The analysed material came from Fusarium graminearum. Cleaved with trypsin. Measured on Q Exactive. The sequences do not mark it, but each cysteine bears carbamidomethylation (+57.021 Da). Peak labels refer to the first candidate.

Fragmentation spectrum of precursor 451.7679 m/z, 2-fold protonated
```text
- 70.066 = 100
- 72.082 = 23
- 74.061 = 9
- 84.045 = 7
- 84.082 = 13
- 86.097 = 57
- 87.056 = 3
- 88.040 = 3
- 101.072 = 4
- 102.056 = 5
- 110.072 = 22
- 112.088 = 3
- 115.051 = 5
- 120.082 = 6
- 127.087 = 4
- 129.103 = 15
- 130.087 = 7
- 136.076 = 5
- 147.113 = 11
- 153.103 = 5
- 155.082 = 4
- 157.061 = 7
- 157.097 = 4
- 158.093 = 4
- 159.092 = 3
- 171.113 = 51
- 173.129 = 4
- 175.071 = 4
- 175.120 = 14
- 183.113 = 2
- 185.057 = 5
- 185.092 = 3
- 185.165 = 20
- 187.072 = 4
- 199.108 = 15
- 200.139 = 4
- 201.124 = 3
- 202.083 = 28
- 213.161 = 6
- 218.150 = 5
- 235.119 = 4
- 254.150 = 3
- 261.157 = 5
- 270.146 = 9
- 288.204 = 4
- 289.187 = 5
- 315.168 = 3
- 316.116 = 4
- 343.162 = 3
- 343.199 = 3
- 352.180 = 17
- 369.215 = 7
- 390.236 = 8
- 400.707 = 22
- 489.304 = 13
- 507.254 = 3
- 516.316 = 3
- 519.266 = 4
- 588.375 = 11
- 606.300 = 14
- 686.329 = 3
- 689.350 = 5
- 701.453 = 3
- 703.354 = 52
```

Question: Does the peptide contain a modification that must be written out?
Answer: No.

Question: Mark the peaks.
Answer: 72.082 [V immonium], 74.061 [T immonium], 84.082 [K-17 immonium], 86.097 [L/I immonium], 87.056 [N immonium], 129.103 [y1-18], 130.087 [y1-17], 147.113 [y1], 185.057 [b2-17], 200.139 [y2-18], 201.124 [y2-17], 202.083 [b2], 218.150 [y2], 289.187 [y3], 315.168 [b3], 343.199 [internal VTAA], 390.236 [y4], 489.304 [y5], 588.375 [y6], 701.453 [y7]

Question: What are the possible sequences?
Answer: SNIVVTAAK
Assignment confidence: 99%

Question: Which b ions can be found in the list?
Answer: b2 and b3.

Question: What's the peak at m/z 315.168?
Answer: At m/z 315.168: b3, corresponding to the first 3 residues (SNI), charge 1+.

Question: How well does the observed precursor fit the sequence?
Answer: Computed m/z 451.7689, giving -2.3 ppm error.